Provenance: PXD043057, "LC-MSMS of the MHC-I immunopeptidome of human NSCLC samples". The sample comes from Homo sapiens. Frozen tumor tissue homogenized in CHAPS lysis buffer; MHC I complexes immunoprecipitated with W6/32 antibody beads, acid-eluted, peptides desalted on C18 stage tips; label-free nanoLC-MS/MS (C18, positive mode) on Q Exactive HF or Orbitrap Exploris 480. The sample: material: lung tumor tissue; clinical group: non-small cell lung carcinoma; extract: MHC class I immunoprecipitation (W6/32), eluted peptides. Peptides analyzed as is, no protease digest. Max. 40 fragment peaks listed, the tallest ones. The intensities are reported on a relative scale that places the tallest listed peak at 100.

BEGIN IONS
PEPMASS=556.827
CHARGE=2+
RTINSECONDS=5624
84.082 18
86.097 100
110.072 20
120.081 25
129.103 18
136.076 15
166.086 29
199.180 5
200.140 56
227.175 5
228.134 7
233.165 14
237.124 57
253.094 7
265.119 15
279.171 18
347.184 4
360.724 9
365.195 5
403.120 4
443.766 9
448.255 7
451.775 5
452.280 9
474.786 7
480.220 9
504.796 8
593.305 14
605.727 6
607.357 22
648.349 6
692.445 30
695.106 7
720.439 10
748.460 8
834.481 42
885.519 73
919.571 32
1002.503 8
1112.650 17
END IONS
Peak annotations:
ion	m/z
y(1)	166.086
y(2)	279.171
y(6)	748.460
y(7)	885.519
b(2)	228.134
b(3)	365.195
b(4)	480.220
b(5)	593.305
b(7)	834.481
b(3)-18	347.184
a(2)	200.140
precursor	1112.650
internal LL-28	199.180
internal LL	227.175
internal HD	253.094
imm. K-17	84.082
imm. L/I	86.097
imm. H	110.072
imm. F	120.081
Best match: NIHDIKLLF 0.99
Mods: none | Chemical formula: C53H85N13O13 | Calculated monoisotopic mass: 1111.6390 Da | Matched intensity: 61% | Source protein: E3 ubiquitin-protein ligase UBR4 (UBR4, Q5T4S7) | Position in protein: 4957-4965 | Protein's organism: Homo sapiens